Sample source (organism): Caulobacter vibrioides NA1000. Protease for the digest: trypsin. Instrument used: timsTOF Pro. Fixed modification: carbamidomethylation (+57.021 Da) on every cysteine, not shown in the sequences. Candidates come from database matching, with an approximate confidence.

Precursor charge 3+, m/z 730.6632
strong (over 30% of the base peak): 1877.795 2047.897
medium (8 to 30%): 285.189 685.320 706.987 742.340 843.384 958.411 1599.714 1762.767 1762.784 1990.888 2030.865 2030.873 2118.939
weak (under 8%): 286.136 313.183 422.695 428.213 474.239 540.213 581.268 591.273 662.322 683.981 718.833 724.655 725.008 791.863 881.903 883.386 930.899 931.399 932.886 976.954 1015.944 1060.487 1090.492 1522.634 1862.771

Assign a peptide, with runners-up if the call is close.
1) AAGLDYYNHNLDTGPDYYK (99%)

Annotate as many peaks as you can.
ion	m/z
y17	2047.897
y15	1877.795
y16	1990.888
y13	1599.714
y7	843.384
y18	2118.939
y17-NH3	2030.873
a4	285.189
y14	1762.767
y6	742.340
y8	958.411
y5	685.320
y18+++	706.987
y17-NH3++	1015.944
b5	428.213
y14++	881.903
b17-H2O	1862.771
b4	313.183
y12++	718.833
b6	591.273
y15-NH3++	930.899
p-H2O+++	724.655